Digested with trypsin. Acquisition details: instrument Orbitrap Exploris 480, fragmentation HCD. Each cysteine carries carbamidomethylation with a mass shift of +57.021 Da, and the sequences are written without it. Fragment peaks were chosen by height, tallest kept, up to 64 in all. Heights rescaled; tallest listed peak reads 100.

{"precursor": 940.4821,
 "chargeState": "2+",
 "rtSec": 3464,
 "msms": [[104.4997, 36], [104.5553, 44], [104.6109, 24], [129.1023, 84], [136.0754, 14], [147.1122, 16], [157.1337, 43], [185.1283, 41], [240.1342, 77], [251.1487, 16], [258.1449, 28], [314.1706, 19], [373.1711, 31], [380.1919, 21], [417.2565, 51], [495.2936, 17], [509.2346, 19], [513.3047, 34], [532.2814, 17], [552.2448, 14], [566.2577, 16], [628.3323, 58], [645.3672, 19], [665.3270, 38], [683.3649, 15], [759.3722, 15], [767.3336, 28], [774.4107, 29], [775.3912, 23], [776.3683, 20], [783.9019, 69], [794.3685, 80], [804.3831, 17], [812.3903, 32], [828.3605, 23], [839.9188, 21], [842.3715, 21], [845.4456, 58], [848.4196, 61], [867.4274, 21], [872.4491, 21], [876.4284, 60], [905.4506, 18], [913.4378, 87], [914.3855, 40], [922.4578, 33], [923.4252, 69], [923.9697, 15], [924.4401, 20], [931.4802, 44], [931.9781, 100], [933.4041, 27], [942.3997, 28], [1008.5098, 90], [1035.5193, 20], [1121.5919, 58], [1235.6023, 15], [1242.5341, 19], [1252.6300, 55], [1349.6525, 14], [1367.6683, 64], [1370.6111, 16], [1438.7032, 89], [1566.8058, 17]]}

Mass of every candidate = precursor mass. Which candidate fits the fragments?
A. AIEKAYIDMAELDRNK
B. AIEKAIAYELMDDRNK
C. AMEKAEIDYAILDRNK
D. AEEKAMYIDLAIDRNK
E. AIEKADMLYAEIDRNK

Final answer: E, AIEKADMLYAEIDRNK. Count of matched b and y ions: 17 for A, 12 for B, 6 for C, 6 for D and 23 for E.

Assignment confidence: 99%
Peaks accounted for: 129.10 = y1-H2O+; 136.08 = immonium Y; 147.11 = y1+; 157.13 = a2+; 185.13 = b2+; 240.13 = internal EK-H2O; 258.14 = internal EK; 314.17 = b3+; 417.26 = y3+; 495.29 = b5-H2O+; 513.30 = b5+; 532.28 = y4+; 628.33 = b6+; 645.37 = y5+; 759.37 = b7+; 774.41 = y6+; 775.39 = y13-NH3++; 783.90 = y13++; 839.92 = y14-NH3++; 845.45 = y7+; 848.42 = y14++; 867.43 = b15++; 872.45 = b8+; 931.48 = precursor-H2O++; 931.98 = precursor-NH3++; 1008.51 = y8+; 1035.52 = b9+; 1121.59 = y9+; 1235.60 = b11+; 1252.63 = y10+; 1349.65 = y11-H2O+; 1367.67 = y11+; 1438.70 = y12+; 1566.81 = y13+